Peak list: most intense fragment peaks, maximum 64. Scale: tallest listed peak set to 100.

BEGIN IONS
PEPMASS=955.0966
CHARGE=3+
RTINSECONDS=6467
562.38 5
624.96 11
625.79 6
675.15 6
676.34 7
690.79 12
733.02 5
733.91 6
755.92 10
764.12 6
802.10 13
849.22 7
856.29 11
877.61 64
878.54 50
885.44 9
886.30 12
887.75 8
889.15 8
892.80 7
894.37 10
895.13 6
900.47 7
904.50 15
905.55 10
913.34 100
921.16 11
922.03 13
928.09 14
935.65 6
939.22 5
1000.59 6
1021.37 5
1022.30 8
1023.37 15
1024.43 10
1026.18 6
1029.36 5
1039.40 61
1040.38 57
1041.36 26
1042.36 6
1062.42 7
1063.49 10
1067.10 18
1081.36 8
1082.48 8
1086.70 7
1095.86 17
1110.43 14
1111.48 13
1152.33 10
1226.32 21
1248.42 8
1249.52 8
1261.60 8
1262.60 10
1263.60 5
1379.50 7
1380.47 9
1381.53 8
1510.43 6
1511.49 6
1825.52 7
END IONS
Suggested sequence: [TMT6plex]-NPTDEYLDAMMNEAPGPINFTM[Oxidation]F (fair, 75%); or [TMT6plex]-NPTDEYLDAMMNEAP[Oxidation]GPINFTMF (speculative, 10%); or something unlisted (speculative, 15%)
Precursor neutral mass: 2862.268 Da
Matched peaks, assuming the first: 624.96 -> b9^2 | 675.15 -> y5 | 755.92 -> b11^2 | 877.61 -> b13^2 | 885.44 -> y7 | 913.34 -> b14^2 | 1021.37 -> y9-H2O | 1039.40 -> y9 | 1062.42 -> b7 | 1110.43 -> y10 | 1111.48 -> y10 13C | 1152.33 -> b19^2 | 1248.42 -> b9 | 1379.50 -> b10

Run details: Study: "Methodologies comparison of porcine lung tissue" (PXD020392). The sample was prepared from Sus scrofa domesticus. The sample: material: lung tissue; tmt mix: control and hydrogen sulfide inhalation lung samples; fraction: fraction 4. Proteolytic enzyme: trypsin. Spectra were acquired by CID fragmentation; the instrument was Orbitrap Fusion Lumos. Fragment masses are of low resolution, good to about 0.5 m/z.